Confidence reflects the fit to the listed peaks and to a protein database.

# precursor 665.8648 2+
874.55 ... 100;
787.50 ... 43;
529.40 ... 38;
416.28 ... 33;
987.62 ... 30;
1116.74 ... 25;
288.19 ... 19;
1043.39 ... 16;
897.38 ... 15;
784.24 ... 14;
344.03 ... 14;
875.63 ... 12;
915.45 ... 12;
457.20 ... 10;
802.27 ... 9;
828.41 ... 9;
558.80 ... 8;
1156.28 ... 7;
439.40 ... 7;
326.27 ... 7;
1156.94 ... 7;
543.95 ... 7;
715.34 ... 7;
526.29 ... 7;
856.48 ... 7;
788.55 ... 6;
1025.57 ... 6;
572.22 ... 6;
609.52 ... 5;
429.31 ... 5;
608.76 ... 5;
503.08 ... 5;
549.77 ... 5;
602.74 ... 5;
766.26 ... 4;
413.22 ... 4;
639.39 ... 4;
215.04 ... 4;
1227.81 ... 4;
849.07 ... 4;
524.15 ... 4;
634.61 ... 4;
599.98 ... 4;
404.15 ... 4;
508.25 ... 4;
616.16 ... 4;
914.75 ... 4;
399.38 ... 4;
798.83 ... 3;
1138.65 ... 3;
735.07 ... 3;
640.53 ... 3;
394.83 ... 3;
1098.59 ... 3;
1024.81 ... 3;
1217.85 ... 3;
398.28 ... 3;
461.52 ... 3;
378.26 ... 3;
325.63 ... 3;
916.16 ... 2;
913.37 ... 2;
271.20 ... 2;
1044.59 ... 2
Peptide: LTELSEELQLR, probability 0.99
Backbone bonds with an ion: 7 of 10 | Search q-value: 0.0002 | Protein match: 3'-5' exonuclease DinG (dinG, P54394) | Position in protein: 135-145 | Species: Bacillus subtilis | Observed mass: 1329.715 Da | Stretches of unproven order: L1-T2, L10-R11
Fragment matches:
  215.04 b2
  271.20 y2-NH3
  288.19 y2
  326.27 b3-H2O
  344.03 b3
  398.28 y3-H2O
  416.28 y3
  429.31 a4
  457.20 b4
  526.29 b5-H2O
  529.40 y4
  558.80 y9++
  784.24 b7-H2O
  787.50 y6
  788.55 y6 isotope
  802.27 b7
  856.48 y7-H2O
  874.55 y7
  875.63 y7 isotope
  897.38 b8-H2O
  915.45 b8
  987.62 y8
  1025.57 b9-H2O
  1043.39 b9
  1044.59 b9 isotope
  1098.59 y9-H2O
  1116.74 y9
  1138.65 b10-H2O

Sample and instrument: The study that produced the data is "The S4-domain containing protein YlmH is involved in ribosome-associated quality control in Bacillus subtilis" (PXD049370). Sample species: Bacillus subtilis subsp. subtilis str. 168. Experimental condition: strain: 168; material: cells; medium: LB; extract: anti-FLAG affinity pull-down, in-gel tryptic digest. Proteins were subjected to digestion with trypsin. The instrument in this experiment was Q Exactive Plus. Fragment m/z values are accurate only to about 0.5.